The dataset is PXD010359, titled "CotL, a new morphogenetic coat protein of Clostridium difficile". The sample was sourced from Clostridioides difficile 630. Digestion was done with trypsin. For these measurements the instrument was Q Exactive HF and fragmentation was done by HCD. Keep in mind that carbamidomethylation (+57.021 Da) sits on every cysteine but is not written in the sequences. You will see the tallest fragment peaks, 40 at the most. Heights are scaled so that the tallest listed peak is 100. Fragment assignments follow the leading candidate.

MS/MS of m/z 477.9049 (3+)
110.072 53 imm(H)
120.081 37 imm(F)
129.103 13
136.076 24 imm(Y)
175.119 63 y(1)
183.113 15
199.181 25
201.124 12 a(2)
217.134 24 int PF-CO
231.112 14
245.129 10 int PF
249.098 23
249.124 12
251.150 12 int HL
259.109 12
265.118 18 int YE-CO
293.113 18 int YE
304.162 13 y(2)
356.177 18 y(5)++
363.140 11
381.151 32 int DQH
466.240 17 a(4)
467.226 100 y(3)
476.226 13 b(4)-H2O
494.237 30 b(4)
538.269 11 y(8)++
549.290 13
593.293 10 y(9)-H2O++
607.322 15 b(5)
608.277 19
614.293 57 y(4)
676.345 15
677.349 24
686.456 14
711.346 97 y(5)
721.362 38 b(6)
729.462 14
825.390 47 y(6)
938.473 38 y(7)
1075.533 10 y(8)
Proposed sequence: LDQHLNPFYER
Conf.: very high, 99%
Chemical formula: C65H94N18O19
Calculated monoisotopic mass: 1430.6943 Da
Intensity explained: 78%
Precursor neutral mass: 1430.693 Da
Residues the ladder does not order: L1-Q3